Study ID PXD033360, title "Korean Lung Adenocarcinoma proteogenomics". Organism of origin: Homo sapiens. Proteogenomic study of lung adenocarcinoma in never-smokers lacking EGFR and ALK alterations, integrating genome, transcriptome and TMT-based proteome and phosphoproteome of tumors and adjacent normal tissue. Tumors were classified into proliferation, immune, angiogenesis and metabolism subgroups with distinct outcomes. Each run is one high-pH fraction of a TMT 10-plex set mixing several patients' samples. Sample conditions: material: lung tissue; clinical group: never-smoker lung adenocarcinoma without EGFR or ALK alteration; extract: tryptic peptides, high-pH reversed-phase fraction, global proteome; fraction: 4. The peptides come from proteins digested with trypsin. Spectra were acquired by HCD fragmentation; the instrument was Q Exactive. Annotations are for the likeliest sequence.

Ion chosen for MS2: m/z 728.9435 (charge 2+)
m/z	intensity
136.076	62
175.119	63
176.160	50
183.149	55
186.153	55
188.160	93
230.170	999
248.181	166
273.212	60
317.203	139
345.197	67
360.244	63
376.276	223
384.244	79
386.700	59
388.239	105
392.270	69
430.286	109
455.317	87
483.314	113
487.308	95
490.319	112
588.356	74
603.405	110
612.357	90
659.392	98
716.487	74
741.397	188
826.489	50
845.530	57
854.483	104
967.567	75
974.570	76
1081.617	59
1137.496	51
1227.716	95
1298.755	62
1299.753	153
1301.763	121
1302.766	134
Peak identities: 230.17 (whole tag) | 376.28 (y1) | 384.24 (b2) | 455.32 (a3) | 483.31 (b3) | 490.32 (y2) | 603.41 (y3) | 612.36 (b4) | 716.49 (y4) | 741.40 (b5) | 826.49 (a6) | 845.53 (y5) | 854.48 (b6) | 967.57 (b7) | 974.57 (y6) | 1081.62 (b8)
Peptide: [+229.1629]-PGVEELLNK[+229.1629]
Probability correct: 99%
PTMs: a TMT 6/10/11-plex tag on the N-terminus and a TMT 6/10/11-plex tag on K9 | Formula: C60[13C]8H115N13[15N]2O19 | Error: +1.5 ppm | Share of listed intensity explained: 54% | Backbone bonds with an ion: 7 of 8 | Protein match: Major vault protein (MVP, Q14764) | Species: Homo sapiens | Observed mass: 1455.872 Da | Specificity: one end was not made by the enzyme | Residues the ladder does not order: P1-G2